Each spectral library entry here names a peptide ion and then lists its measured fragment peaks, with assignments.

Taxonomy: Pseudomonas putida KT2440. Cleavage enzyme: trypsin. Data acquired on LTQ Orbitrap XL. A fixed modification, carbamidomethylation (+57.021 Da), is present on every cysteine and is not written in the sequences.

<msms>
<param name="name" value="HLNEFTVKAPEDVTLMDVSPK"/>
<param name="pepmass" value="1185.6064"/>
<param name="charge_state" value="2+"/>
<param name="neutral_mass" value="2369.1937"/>
<peak_mz>1330.6528 1401.6885 1529.7827 244.1653 841.4160 430.2635 1040.5486 331.1967 969.5093 1176.5968 1072.5892 823.4057 1022.5426 970.9794 641.3059 1628.8549 494.2349 1941.9191 251.1501 1729.8929 1940.9213 1064.0127 1595.7882</peak_mz>
<h>999 683 534 508 507 412 383 283 274 260 222 221 181 166 153 147 139 137 75 67 66 66 65</h>
<label>"y12+" "y13+" "y14+" "y2+" "b7+" "y4+" "b9+" "y3+" "b8+" "precursor-H2O++" "" "b7-H2O+" "b9-H2O+" "b17++" "b5+" "y15+" "b4+" "b17+ M+1" "b2+" "y16+" "b17+" "b19++" ""</label>
</msms>
Confidence: 0.99

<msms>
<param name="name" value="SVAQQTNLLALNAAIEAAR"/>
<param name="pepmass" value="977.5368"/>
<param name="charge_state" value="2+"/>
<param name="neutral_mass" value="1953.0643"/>
<peak_mz>999.5551 1112.6434 928.5228 1440.8120 815.4379 1339.7644 1072.6051 1225.7225 187.1073 446.2331 1568.8868 159.1124 200.1026 175.1179 1226.7429 803.4144 233.1285 842.4359 902.4932 1073.5933 701.3893 630.3527 389.1776 317.1906 1562.7474</peak_mz>
<h>999 772 477 446 435 326 300 219 206 161 97 94 94 88 86 83 77 75 43 41 40 39 37 37 37</h>
<label>"y10+" "y11+" "y9+" "y14+" "y8+" "y13+" "" "y12+" "b2+" "y4+" "y15+" "a2+" "AQ internal" "y1+" "" "" "" "b8+" "" "" "y7+" "y6+" "" "y3+" ""</label>
</msms>
Confidence: 0.95